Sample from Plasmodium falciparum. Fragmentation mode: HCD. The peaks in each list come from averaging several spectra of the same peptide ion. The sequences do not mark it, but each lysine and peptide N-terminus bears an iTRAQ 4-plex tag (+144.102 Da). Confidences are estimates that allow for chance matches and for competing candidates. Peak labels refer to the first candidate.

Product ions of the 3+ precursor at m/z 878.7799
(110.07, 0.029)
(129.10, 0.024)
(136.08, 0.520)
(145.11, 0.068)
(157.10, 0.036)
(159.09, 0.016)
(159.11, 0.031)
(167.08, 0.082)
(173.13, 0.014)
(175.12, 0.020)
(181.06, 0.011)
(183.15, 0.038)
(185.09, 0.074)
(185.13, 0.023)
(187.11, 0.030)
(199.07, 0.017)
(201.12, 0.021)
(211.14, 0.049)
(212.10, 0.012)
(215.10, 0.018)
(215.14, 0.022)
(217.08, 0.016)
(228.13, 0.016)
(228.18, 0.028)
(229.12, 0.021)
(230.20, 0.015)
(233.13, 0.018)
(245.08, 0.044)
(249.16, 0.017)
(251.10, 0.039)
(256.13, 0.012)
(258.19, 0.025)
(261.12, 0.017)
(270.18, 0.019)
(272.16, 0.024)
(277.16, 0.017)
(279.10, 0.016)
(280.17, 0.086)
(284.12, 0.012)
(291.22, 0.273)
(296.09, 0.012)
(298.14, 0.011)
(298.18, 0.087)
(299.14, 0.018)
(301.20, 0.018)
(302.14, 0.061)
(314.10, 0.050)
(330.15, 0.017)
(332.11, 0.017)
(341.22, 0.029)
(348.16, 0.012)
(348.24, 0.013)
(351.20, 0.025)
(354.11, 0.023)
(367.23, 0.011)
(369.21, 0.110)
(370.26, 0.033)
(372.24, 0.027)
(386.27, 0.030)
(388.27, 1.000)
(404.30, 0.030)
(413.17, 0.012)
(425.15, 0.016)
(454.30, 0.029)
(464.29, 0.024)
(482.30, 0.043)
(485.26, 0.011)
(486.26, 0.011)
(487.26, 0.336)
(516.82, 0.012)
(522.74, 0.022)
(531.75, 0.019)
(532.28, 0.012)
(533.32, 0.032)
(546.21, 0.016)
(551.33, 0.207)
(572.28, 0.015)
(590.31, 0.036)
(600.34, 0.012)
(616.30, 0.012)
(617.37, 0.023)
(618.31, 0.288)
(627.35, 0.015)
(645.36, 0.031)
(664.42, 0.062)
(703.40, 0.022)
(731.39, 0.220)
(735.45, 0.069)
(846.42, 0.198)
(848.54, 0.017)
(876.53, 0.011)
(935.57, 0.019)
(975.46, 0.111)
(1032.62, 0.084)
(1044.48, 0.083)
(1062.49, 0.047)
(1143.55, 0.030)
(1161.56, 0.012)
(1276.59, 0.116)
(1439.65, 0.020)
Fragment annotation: 291.22 [y1+ +K], 388.27 [y2+ +P], 551.33 [y3+ +Y], 664.42 [y4+ +L], 735.45 [y5+ +A], 848.54 [y6+ +L], 935.57 [y7+ +S], 1032.62 [y8+ +P], 516.82 [y8++], 258.19 [b1+ +L], 372.24 [b2+ +N], 487.26 [b3+ +D], 618.31 [b4+ +M], 731.39 [b5+ +I], 846.42 [b6+ +D], 975.46 [b7+ +E], 1062.49 [b8+ +S], 1161.56 [b9+ +V], 1276.59 [b10+ +D], 1439.65 [b11+ +Y], 370.26 [y2-H2O+], 533.32 [y3-H2O+], 1044.48 [b8-H2O+], 1143.55 [b9-H2O+], 230.20 [a1+], 590.31 [a4+], 703.40 [a5+], 157.10 [PS-CO internal], 159.11 [SV-CO internal], 167.08 [PS-H2O internal], 173.13 [SL-CO internal], 185.09 [PS internal], 185.13 [LA internal], 187.11 [SV internal], 199.07 [ES-H2O internal], 201.12 [SL internal], 215.10 [VD internal], 217.08 [ES internal], 229.12 [ID internal], 233.13 [YP-CO internal], 245.08 [DE internal], 249.16 [LY-CO internal], 251.10 [DY-CO internal], 261.12 [YP internal], 272.16 [SLA internal], 277.16 [LY internal], 279.10 [DY internal], 280.17 [PSL-H2O internal], 284.12 [SVD-H2O internal], 298.18 [PSL internal], 302.14 [SVD internal], 314.10 [DES-H2O internal], 330.15 [YPS-H2O internal], 332.11 [DES internal], 348.16 [YPS internal], 369.21 [PSLA internal], 482.30 [PSLAL internal], 645.36 [PSLALY internal], 136.08 [Y immonium], 145.11 [intact tag]
Assignment: LNDMIDESVDYYPSLALYPK
Confidence in the match: 0.99
PTMs: only the fixed ones | Calculated monoisotopic mass: 2633.3178 Da